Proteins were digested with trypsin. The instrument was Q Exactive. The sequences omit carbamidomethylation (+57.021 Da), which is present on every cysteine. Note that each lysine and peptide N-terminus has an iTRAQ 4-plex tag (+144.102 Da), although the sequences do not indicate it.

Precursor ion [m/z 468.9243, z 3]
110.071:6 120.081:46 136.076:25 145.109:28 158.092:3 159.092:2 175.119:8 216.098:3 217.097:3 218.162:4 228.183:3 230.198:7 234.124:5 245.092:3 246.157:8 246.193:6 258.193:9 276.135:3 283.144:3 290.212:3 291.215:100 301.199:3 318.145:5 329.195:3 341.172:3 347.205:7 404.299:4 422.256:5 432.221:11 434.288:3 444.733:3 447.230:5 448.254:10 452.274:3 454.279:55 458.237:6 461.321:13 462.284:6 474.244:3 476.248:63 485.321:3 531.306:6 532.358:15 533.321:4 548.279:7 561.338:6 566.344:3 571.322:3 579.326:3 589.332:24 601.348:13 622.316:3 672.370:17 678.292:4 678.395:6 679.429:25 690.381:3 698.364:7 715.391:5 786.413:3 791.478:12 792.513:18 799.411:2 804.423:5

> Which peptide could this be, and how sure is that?
1. TTELTNFYK, probability 0.99

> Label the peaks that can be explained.
imm(F) (120.081), imm(Y) (136.076), cleaved tag (145.109), int. TN (216.098), a1 (218.162), b1 (246.157), y1 (291.215), b2-H2O (329.195), b2 (347.205), a3 (448.254), y2 (454.279), b3-H2O (458.237), b3 (476.248), a4 (561.338), b4-H2O (571.322), b4 (589.332), y3 (601.348), b5-H2O (672.370), b5 (690.381), y4-NH3 (698.364), y4 (715.391), b6-H2O (786.413), y5-NH3 (799.411), b6 (804.423)

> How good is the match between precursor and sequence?
Error -2.1 ppm vs. calculated m/z 468.9253.

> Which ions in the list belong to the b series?
b1, b2, b3, b4, b5 and b6.